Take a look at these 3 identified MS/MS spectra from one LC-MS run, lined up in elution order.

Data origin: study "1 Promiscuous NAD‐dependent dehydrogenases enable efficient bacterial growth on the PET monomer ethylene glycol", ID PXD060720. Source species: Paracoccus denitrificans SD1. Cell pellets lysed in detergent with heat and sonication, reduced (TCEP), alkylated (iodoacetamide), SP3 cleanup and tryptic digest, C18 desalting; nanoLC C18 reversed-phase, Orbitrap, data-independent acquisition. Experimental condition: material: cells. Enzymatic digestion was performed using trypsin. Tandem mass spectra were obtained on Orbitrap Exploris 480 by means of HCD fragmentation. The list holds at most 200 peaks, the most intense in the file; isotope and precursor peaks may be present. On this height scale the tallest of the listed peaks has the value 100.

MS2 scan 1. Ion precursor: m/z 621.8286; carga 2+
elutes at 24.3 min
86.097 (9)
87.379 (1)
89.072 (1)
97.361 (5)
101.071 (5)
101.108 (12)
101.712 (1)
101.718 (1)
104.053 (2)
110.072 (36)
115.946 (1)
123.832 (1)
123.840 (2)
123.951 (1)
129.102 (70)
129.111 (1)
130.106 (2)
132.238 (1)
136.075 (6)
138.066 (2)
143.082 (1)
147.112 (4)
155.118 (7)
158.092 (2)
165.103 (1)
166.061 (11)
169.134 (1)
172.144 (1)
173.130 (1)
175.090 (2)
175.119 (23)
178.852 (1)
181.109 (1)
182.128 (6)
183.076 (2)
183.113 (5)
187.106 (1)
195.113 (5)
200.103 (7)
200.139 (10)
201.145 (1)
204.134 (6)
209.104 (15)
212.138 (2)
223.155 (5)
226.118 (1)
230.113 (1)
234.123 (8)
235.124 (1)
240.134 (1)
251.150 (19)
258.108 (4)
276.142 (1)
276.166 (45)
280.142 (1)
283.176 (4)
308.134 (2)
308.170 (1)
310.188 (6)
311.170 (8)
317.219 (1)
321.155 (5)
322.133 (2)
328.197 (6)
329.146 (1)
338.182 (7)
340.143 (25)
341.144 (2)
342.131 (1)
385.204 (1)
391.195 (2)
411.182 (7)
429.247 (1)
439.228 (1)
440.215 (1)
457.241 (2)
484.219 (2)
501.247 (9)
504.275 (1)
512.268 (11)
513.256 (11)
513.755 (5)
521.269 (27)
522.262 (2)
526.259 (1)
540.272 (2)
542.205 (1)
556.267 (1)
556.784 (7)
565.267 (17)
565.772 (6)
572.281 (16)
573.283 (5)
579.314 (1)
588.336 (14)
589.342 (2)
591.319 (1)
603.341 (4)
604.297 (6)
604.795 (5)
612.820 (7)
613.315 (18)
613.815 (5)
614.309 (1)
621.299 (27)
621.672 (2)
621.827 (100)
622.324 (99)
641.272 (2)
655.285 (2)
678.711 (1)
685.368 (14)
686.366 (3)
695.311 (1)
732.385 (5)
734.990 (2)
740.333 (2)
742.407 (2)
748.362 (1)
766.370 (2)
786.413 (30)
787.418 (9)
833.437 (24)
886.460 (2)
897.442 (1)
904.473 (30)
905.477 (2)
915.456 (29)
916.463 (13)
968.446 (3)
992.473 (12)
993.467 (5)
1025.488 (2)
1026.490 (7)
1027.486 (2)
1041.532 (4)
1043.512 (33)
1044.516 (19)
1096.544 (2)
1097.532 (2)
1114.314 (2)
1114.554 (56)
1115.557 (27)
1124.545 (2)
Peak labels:
- y1 +R, 175.119
- y2 +Y, 338.182
- y3 +Y, 501.247
- y4 +A, 572.281
- y5 +L, 685.368
- y6 +T, 786.413
- y7 +E, 915.456
- y8 +Q, 1043.512
- y8++, 522.262
- y9 +A, 1114.554
- b2 +KA, 200.139
- b3 +Q, 328.197
- b4 +E, 457.241
- b7 +TLA, 742.407
- y1-NH3, 158.092
- y2-NH3, 321.155
- y3-NH3, 484.219
- y7-H2O, 897.442
- y8-NH3, 1026.490
- y8-H2O++, 513.256
- y9-H2O, 1096.544
- y9-NH3, 1097.532
- b2-H2O, 182.128
- b2-NH3, 183.113
- b3-H2O, 310.188
- b3-NH3, 311.170
- b4-H2O, 439.228
- b4-NH3, 440.215
- b5-H2O, 540.272
- b9-NH3++, 526.259
- a1, 101.108
- a2, 172.144
- a4, 429.247
- p-H2O++, 612.820
- p-NH3++, 613.315
- p++, 621.827
- AQ internal, 200.103
- QE-CO internal, 230.113
- QE internal, 258.108
- AQE internal, 329.146
- immonium L/I, 86.097
- immonium Q, 101.071
- immonium Y, 136.075
- y8-H2O++ 13C, 513.755
- y4 13C, 573.283
- p-NH3++ 13C, 613.815
- p++ 13C, 622.324
- y5 13C, 686.366
- y6 13C, 787.418
- y7 13C, 916.463
- y8-NH3 13C, 1027.486
- y8 13C, 1044.516
- y9 13C, 1115.557
Peptide candidates:
* KAQETLAYYR (99%)
PTMs: none
Monoisotopic mass: 1241.6404 Da
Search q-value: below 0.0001
Protein's organism: Paracoccus denitrificans
Order taken from the database: none
Probable second peptide in the scan: MAHATEVLDTR (2+, m/z 622.31): y2 276.166, b3 340.143, y3 391.195, b4 411.182, y4 504.275, y5 603.341, b6 641.272, y6 732.385, y7 833.437, y8 904.473, b9 968.446, y9 1041.532

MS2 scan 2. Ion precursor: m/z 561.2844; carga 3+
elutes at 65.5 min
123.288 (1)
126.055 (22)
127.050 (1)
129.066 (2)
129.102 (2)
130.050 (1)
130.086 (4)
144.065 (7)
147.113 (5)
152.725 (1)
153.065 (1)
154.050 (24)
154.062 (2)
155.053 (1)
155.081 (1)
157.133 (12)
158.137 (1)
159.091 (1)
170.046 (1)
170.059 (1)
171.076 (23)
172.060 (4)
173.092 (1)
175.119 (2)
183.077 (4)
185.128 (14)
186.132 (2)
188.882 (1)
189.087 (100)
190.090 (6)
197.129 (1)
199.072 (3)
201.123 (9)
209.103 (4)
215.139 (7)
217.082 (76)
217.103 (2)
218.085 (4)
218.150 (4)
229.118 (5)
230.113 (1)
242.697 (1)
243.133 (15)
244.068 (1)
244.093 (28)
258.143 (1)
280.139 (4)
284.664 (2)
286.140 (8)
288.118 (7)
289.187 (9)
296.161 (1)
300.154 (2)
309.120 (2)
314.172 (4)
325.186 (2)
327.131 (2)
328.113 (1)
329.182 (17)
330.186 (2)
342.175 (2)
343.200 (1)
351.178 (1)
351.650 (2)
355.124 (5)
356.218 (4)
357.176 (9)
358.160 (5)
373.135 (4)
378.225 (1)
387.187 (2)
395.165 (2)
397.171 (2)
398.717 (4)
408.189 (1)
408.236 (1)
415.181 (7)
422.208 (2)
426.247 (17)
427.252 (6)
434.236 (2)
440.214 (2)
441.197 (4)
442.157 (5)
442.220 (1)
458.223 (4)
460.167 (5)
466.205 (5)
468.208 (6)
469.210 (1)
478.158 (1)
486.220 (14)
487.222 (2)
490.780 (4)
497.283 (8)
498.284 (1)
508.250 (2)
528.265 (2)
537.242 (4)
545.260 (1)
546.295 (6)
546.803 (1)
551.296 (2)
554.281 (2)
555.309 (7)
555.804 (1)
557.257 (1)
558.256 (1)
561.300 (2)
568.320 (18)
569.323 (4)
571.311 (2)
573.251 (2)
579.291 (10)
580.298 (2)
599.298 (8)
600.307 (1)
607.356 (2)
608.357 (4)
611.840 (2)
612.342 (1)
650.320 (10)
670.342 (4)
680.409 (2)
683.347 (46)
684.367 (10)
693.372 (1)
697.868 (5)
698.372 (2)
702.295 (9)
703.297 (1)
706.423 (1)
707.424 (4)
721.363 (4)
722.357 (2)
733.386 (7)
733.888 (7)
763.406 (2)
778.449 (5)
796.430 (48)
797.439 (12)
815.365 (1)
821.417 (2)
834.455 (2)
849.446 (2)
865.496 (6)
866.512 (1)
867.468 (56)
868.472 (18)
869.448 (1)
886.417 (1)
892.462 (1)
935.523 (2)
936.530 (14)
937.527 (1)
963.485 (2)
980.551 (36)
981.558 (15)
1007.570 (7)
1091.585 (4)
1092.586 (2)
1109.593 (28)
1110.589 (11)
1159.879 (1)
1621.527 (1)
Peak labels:
- y1 +K, 147.113
- y2 +A, 218.150
- y3 +A, 289.187
- y4 +H, 426.247
- y5 +A, 497.283
- y6 +A, 568.320
- y6++, 284.664
- y7 +D, 683.347
- y7++, 342.175
- y8 +L, 796.430
- y8++, 398.717
- y9 +A, 867.468
- y9++, 434.236
- y10 +L, 980.551
- y10++, 490.780
- y11 +E, 1109.593
- y12++ +I, 611.840
- y14++ +GD, 697.868
- y15++ +A, 733.386
- b2 +SE, 217.082
- b3 +A, 288.118
- b5 +GD, 460.167
- b6 +I, 573.251
- b7 +E, 702.295
- b9 +LA, 886.417
- y1-H2O, 129.102
- y1-NH3, 130.086
- y2-NH3, 201.123
- y4-H2O, 408.236
- y6-NH3, 551.296
- y11-H2O, 1091.585
- y11-H2O++, 546.295
- b2-H2O, 199.072
- b4-H2O, 327.131
- b5-H2O, 442.157
- a2, 189.087
- a6, 545.260
- AG internal, 129.066
- LA-CO internal, 157.133
- LA internal, 185.128
- AH internal, 209.103
- IE-CO internal, 215.139
- DI internal, 229.118
- IE internal, 243.133
- AGD internal, 244.093
- AAH internal, 280.139
- GDI internal, 286.140
- ELA-H2O internal, 296.161
- ALD internal, 300.154
- ELA internal, 314.172
- AAHA internal, 351.178
- IEL internal, 356.218
- AGDI internal, 357.176
- DIE internal, 358.160
- EAGD internal, 373.135
- DAAH internal, 395.165
- GDIE internal, 415.181
- IELA internal, 427.252
- LA-CO internal 13C, 158.137
- LA internal 13C, 186.132
- a2 13C, 190.090
- b2 13C, 218.085
- y5 13C, 498.284
- y6 13C, 569.323
- y12++ 13C, 612.342
- y14++ 13C, 698.372
- b7 13C, 703.297
- y15++ 13C, 733.888
- y8 13C, 797.439
- y9 13C, 868.472
- y10 13C, 981.558
- y11-H2O 13C, 1092.586
- y11 13C, 1110.589
Peptide candidates:
* SEAGDIELALDAAHAAK (99%)
PTMs: none
Monoisotopic mass: 1680.8319 Da
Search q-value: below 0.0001
Protein's organism: Paracoccus denitrificans
Order taken from the database: S1-E2, G4-D5

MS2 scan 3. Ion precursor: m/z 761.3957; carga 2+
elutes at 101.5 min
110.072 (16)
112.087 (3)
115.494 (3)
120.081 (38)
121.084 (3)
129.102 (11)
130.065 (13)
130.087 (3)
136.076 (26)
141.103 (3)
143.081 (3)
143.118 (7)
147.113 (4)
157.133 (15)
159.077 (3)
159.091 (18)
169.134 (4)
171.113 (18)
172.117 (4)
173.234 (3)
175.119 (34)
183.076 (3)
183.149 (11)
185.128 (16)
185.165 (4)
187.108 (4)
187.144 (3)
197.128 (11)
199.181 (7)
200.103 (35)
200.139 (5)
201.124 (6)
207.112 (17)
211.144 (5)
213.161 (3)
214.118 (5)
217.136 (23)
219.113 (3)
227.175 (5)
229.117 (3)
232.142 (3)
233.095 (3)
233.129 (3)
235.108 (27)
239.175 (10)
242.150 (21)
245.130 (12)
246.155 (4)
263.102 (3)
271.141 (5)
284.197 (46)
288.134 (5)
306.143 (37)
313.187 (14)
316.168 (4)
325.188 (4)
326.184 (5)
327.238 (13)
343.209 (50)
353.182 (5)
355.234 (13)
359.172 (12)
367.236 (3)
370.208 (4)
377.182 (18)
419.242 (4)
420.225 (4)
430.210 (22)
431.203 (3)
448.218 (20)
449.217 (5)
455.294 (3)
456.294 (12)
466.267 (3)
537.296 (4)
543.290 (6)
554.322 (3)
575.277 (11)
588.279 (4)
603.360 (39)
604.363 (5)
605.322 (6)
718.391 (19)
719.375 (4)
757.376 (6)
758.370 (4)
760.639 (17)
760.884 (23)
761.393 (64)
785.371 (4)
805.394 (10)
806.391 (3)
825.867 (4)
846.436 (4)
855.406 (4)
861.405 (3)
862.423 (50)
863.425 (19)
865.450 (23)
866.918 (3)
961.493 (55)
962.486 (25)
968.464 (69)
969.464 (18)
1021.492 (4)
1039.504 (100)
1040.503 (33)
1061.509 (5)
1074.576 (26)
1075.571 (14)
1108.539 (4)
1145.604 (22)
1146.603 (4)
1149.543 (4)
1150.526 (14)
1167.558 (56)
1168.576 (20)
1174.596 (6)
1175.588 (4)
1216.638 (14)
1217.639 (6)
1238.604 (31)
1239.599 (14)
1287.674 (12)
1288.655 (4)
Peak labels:
- y1 +R, 175.119
- y2 +A, 246.155
- y3 +P, 343.209
- y4 +L, 456.294
- y5 +F, 603.360
- y6 +D, 718.391
- y7 +F, 865.450
- y8 +C, 968.464
- y9 +A, 1039.504
- y10 +Q, 1167.558
- y11 +A, 1238.604
- b2 +LG, 171.113
- b3 +L, 284.197
- b4 +A, 355.234
- y3-NH3, 326.184
- y9-H2O, 1021.492
- y10-H2O, 1149.543
- y10-NH3, 1150.526
- y10-H2O++, 575.277
- b5-NH3, 466.267
- a2, 143.118
- a4, 327.238
- p++, 761.393
- LA-CO internal, 157.133
- LP-CO internal, 183.149
- LA internal, 185.128
- AQ internal, 200.103
- LP internal, 211.144
- GLA internal, 242.150
- FD internal, 263.102
- AQA internal, 271.141
- LAQ internal, 313.187
- GLAQ internal, 370.208
- immonium R-NH3, 112.087
- immonium F, 120.081
- immonium F 13C, 121.084
- b2 13C, 172.117
- y5 13C, 604.363
- y8 13C, 969.464
- y9 13C, 1040.503
- y11 13C, 1239.599
Peptide candidates:
* LGLAQACFDFLPAR (90%)
Protein's organism: Paracoccus denitrificans
Probable second peptide in the scan: SFAAAIVGAEWIMR (2+, m/z 761.40): b2 235.108, b3 306.143, b4 377.182, y3 419.242, b5 448.218, y4 605.322, y7 862.423, y8 961.493, y9 1074.576, y10 1145.604, b12 1216.638